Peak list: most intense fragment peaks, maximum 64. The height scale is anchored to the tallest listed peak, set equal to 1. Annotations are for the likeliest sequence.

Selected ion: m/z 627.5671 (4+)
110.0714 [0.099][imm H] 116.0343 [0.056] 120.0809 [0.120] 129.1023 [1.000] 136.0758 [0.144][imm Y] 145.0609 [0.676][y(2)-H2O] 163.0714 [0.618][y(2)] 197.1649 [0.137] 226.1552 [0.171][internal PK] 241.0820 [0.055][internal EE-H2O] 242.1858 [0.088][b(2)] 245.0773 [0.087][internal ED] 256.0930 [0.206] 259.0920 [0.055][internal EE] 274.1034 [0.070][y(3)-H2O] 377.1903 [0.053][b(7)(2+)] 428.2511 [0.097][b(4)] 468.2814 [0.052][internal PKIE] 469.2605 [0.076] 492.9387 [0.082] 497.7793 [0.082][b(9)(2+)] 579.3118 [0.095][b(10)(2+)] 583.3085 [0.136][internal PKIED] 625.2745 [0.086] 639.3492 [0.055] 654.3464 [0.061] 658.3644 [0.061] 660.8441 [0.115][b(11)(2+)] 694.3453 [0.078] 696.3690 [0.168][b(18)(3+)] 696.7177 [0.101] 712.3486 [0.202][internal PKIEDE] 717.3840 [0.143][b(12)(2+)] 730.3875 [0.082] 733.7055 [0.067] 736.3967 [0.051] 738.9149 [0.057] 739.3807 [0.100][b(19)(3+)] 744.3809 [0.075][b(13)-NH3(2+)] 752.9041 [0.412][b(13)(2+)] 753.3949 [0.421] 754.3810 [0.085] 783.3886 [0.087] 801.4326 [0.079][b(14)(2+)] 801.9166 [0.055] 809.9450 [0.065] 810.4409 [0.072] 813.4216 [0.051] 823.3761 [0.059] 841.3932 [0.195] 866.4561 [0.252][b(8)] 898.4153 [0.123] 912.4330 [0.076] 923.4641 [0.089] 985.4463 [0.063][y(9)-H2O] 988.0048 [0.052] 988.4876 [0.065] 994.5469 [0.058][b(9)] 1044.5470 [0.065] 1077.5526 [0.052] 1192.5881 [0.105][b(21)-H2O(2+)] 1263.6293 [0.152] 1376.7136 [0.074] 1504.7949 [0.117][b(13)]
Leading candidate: KIADMGHLKYYLAPKIEDEEGS (prob. 99%)
Theoretical neutral mass: 2506.2414 Da | Mass error: -0.8 ppm | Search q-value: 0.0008 | Source protein: Proliferating cell nuclear antigen (PCNA, P12004) | Protein positions: 240-261 | Observed mass: 2506.239 Da | Residues whose order the peaks leave open: K1-I2, A3-D4, M5-H7, K15-D18, G21-S22

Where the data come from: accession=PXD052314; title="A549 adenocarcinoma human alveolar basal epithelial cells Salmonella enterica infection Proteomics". Species in the dataset: Escherichia coli and Homo sapiens. Experimental condition: strain: A549; material: cells. Note that the peptides were measured with no protease digestion. Instrument used: Orbitrap Exploris 480. Fragmentation used: HCD.